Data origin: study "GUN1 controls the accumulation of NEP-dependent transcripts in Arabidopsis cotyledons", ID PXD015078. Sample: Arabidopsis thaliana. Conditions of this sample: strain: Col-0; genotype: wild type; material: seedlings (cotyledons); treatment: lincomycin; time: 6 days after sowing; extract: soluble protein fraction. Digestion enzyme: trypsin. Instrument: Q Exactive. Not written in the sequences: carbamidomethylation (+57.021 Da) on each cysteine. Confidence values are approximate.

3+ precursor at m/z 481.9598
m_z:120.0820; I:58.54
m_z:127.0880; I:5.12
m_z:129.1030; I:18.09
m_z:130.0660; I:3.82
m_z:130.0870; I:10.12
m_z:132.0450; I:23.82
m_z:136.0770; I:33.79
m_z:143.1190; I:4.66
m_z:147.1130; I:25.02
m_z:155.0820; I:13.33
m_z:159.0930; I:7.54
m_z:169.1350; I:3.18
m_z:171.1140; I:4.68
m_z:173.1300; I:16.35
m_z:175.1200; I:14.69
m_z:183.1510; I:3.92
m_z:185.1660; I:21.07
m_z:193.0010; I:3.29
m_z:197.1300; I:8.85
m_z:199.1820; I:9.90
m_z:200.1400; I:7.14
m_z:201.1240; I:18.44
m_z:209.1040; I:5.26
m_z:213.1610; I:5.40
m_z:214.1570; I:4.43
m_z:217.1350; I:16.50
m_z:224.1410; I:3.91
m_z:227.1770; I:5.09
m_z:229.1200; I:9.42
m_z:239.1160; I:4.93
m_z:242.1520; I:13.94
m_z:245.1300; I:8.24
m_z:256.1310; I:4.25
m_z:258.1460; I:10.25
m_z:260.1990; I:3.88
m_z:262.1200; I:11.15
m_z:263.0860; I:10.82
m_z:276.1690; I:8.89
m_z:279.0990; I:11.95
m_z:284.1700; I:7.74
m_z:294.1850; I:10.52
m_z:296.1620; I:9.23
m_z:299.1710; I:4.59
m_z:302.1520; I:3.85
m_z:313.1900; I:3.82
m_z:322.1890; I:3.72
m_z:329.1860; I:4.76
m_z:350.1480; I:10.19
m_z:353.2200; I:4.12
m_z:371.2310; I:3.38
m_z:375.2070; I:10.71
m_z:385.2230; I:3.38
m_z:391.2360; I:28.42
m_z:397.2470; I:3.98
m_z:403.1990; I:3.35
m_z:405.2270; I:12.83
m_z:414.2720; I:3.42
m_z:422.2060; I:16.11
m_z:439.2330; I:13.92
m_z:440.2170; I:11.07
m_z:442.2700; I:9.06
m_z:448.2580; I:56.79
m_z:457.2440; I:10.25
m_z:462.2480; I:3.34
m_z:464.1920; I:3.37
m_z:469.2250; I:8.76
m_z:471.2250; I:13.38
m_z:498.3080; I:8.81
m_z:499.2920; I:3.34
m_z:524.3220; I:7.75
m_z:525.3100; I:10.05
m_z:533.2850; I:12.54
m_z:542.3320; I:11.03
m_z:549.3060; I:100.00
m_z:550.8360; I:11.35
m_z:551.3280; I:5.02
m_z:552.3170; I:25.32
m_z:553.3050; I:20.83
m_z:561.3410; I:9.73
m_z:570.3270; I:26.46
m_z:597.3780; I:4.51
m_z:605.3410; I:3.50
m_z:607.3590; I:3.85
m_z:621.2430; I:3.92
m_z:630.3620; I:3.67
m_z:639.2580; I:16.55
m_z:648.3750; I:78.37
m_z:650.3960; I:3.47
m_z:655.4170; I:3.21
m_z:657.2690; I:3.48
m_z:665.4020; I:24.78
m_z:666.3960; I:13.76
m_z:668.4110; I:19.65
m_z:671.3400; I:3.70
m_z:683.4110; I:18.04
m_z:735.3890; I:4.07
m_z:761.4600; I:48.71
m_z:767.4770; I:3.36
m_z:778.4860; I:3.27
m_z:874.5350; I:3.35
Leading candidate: QLASGLLLVTGPFK
Match confidence: 99%
Runners-up: n/a
Modified residues: none; Theoretical neutral mass: 1442.8497 Da; Precursor neutral mass: 1442.858 Da; Order not fixed by the main ion series: Q1-L2, S4-G5
Peak labels:
549.3060 → y5
648.3750 → y6
120.0820 → Imm-F
448.2580 → y4
761.4600 → y7
391.2360 → y3
570.3270 → b6
552.3170 → b6-H2O
147.1130 → y1
665.4020 → b7-H2O
185.1660 → int(LV-CO)
553.3050 → b6-NH3
201.1240 → int(VT)
129.1030 → y1-H2O
683.4110 → b7
217.1350 → int(PF-CO)
173.1300 → int(VT-CO)
242.1520 → b2
439.2330 → b5-H2O
155.0820 → int(GP)
440.2170 → b5-NH3
542.3320 → a6
294.1850 → y2
258.1460 → int(SGL)
457.2440 → b5
130.0870 → y1-NH3
199.1820 → int(LL-CO)
296.1620 → b3-NH3
245.1300 → int(PF)
213.1610 → int(LV)
127.0880 → int(GP-CO)
227.1770 → int(LL)
329.1860 → int(LASG)
171.1140 → int(GL)
143.1190 → int(GL-CO)
214.1570 → a2
256.1310 → int(TGP)
224.1410 → b2-H2O
302.1520 → int(GPF)
313.1900 → b3
630.3620 → y6-H2O
371.2310 → int(SGLL)
403.1990 → int(TGPF)
874.5350 → y8
778.4860 → b8-H2O
655.4170 → a7